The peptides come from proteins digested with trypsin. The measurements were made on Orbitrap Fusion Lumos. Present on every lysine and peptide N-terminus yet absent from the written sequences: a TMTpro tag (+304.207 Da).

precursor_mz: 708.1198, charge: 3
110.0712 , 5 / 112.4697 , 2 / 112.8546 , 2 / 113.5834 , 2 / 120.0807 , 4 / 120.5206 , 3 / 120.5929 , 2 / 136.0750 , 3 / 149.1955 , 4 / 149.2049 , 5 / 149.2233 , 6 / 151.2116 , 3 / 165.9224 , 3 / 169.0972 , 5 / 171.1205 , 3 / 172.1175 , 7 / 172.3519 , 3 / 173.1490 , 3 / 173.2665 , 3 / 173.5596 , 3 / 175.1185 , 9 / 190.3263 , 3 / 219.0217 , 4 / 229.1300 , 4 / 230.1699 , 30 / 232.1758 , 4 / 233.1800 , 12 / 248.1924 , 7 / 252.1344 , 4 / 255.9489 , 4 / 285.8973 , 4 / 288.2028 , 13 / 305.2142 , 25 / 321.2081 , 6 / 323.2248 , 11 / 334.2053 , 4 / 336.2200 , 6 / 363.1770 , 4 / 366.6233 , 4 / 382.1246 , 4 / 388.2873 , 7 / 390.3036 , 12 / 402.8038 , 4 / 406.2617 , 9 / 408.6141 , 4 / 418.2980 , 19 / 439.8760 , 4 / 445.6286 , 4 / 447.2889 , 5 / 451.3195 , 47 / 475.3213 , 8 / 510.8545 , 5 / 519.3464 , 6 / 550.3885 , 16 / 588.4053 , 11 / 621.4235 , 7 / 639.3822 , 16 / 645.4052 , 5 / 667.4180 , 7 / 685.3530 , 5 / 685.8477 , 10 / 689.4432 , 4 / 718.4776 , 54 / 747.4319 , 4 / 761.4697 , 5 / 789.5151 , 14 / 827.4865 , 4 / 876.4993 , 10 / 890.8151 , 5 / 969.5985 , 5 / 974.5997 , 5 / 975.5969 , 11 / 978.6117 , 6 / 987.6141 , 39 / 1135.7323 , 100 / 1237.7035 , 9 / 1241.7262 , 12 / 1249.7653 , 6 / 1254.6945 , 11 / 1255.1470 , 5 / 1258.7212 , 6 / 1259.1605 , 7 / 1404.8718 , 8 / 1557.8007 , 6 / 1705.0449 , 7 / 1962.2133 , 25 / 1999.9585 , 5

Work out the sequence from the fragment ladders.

The precursor at m/z 708.1198 with charge 3+ has a neutral mass of 2121.338 Da.

Take water plus a proton (19.018) as the start and read the y series from the C-terminus:
y1 451.3195: +432.3017 = K(+304.21)
y2 550.3885: +99.0690 = V
y3 621.4235: +71.0350 = A
y4 718.4776: +97.0541 = P
y5 789.5151: +71.0375 = A
y7 987.6141: +198.0990 = a mass that would fit P + T
y? 1705.0449: +717.4308 = a gap, not read here
From: last y ion; to: whole peptide (MH+); difference: 417.30 = L/I with the terminal +304.21

b ions in order from the N-terminus, measured from a proton (1.007):
b1 418.2980: +417.2907 = L/I with the terminal +304.21
b2 475.3213: +57.0233 = G
b3 588.4053: +113.0840 = L/I
b5 1135.7323: +547.3270 = a mass that would fit D + K(+304.21)
b? 1404.8718: +269.1395 = a gap, not read here

Partial sequence: LGL<gap 547.3270><gap 198.0990>APAVK. L = Leu or Ile.

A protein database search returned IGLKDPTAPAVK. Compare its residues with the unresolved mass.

K(+304.21)D accounts for the 547.3270 gap (calc. 547.329).
PT accounts for the 198.0990 gap (calc. 198.100).
Its calculated mass is 2121.334 Da, and the precursor gives 2121.338.

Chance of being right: 99%
Annotated peaks: 451.3195 y(1), 550.3885 y(2), 621.4235 y(3), 718.4776 y(4), 789.5151 y(5), 987.6141 y(7), 1705.0449 y(11), 418.2980 b(1), 475.3213 b(2), 588.4053 b(3), 510.8545 b(4) 2+, 1135.7323 b(5), 667.4180 b(7) 2+, 1404.8718 b(8), 969.5985 y(7)-H2O, 390.3036 a(1), 169.0972 AP internal, 305.2142 tag ion